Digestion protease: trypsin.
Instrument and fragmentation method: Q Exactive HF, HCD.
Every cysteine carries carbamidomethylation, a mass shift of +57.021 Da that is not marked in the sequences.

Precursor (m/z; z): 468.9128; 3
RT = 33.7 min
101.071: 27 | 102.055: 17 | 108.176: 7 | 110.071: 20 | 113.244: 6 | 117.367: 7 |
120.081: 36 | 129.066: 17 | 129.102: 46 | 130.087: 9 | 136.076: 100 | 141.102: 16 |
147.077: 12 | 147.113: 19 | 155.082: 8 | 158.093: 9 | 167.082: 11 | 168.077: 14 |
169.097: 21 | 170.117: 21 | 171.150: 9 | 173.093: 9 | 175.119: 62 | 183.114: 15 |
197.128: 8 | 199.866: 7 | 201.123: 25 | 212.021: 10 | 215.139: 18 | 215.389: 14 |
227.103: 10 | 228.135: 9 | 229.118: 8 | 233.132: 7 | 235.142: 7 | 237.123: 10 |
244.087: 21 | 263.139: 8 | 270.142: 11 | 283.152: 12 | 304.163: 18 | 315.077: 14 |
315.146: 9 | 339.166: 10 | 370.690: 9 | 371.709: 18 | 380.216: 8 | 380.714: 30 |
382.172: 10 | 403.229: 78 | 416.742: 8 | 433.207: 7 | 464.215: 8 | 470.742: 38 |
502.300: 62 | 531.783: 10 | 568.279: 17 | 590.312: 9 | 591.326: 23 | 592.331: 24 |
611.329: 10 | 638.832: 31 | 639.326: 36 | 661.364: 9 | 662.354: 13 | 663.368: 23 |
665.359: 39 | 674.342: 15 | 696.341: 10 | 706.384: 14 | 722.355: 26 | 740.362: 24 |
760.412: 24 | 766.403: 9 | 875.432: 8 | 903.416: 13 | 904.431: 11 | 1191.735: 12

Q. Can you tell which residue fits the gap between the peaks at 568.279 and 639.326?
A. For a gap of 71.047, the match is alanine (A), with residue mass 71.037.

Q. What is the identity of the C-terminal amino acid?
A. Arginine [R].

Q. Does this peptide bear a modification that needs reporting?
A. No reportable modification.

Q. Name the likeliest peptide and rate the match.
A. GAGRPEATYVVER
Confidence: 0.99

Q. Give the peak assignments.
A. imm Y at 136.076 | y3 at 403.229 | y4 at 502.300 | y1 at 175.119 | y5 at 665.359 | b7 at 639.326 | y11++ at 638.832 | a2 at 101.071 | b8-H2O at 722.355 | internal VE-CO at 201.123 | b8 at 740.362 | y2 at 304.163 | b2 at 129.066 | imm E at 102.055 | b6 at 568.279 | y12++ at 674.342 | b3-H2O at 168.077 | b9 at 903.416 | internal PE at 227.103 | internal AT at 173.093 | a3 at 158.093 | b8++ at 370.690 | y6 at 766.403 | internal YV at 263.139 | a9 at 875.432 | internal AT-H2O at 155.082 | internal VE at 229.118 | internal YV-CO at 235.142

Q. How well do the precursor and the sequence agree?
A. A theoretical m/z of 468.9125 puts the error at +0.6 ppm.

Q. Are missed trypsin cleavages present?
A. No missed cleavages.

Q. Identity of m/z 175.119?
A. m/z 175.119 is assigned as y1, that is, the last residue (R), charge 1+.

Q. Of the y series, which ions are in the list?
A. y1, y2, y3, y4, y5, y6, y11 and y12.